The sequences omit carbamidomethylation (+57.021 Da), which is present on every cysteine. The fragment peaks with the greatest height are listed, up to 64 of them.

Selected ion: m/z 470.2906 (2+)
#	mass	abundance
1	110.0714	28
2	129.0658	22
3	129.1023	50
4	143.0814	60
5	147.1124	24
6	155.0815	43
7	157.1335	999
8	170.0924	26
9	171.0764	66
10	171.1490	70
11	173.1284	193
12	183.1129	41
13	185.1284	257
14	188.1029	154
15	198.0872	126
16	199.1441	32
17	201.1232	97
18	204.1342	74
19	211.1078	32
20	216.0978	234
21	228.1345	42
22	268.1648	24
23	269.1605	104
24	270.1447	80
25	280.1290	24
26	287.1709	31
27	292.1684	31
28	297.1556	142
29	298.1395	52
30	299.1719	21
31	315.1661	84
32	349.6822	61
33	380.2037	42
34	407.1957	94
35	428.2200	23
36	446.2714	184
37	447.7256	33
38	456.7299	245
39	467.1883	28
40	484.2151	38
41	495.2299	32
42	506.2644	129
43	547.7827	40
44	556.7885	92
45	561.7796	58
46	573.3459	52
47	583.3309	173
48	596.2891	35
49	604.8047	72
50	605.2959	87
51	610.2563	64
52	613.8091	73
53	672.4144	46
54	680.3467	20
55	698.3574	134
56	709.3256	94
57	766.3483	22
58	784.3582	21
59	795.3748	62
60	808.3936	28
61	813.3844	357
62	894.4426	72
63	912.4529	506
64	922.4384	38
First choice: GPIVGVK(+114.04)R (90%)
PTMs: a diglycine remnant of ubiquitin on K7
Chemical formula: C41H74N14O11
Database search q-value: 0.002
Taxon: Phaffia rhodozyma
Measured neutral mass: 938.567 Da
Residues the ladder does not order: G1-P2, G5-R8
Peak identities:
573.3459 → y4+
672.4144 → y5+
155.0815 → b2+
268.1648 → b3+

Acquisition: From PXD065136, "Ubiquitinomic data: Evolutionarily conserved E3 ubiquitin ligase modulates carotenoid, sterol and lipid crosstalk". Sample species: Phaffia rhodozyma. Sample details: strain: CBS 6938; genotype: wild type; material: cells; time: 12 h culture; extract: K-ε-GG ubiquitin remnant peptide enrichment. Digested with trypsin. Fragmentation was carried out by HCD, with Q Exactive HF-X as the instrument.